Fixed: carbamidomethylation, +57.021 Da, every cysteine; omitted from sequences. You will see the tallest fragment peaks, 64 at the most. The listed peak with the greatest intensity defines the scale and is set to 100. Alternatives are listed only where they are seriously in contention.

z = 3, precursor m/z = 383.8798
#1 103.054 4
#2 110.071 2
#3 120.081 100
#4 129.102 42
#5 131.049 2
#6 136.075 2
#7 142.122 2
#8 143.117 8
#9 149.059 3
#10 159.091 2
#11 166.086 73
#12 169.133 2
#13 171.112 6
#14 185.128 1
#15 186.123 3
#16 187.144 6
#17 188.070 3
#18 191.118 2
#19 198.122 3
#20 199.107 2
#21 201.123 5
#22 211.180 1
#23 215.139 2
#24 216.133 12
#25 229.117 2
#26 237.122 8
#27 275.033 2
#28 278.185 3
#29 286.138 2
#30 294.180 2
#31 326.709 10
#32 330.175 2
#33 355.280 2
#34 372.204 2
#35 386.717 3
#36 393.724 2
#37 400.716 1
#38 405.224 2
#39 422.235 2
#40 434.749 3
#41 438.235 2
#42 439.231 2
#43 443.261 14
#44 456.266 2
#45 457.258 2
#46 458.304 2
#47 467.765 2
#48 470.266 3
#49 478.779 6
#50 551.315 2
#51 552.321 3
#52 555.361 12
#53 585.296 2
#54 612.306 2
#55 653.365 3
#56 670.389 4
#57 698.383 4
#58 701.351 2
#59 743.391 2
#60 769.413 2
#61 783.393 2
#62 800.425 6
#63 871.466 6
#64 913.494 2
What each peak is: 120.081 is immonium F | 143.117 is int(LG-CO) | 166.086 is y1 | 171.112 is int(LG) | 185.128 is int(LA) | 186.123 is int(GK) | 198.122 is b2-H2O | 199.107 is b2-NH3 | 201.123 is int(DL-CO) | 216.133 is b2 | 229.117 is int(DL) | 237.122 is y2 | 286.138 is int(DLG) | 330.175 is b3 | 372.204 is b7²⁺ | 400.716 is b8²⁺ | 457.258 is b9²⁺ | 612.306 is b6-H2O | 783.393 is b8-NH3 | 800.425 is b8
Possible identities:
1. SKNGKDLGLAF | 98%
Modified residues: none
Elemental formula: C51H84N14O16
Precursor error: -1.2 ppm
Taxon: Homo sapiens

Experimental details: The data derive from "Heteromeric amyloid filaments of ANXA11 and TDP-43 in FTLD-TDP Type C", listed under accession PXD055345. Organism of origin: Homo sapiens. The sample: material: prefrontal cortex, sarkosyl-insoluble filament extract; clinical group: FTLD-TDP type C; extract: sarkosyl-insoluble, chymotrypsin digest; fraction: 4. Proteolytic enzyme: chymotrypsin. MS2 spectra: HCD, acquired on Q Exactive Plus.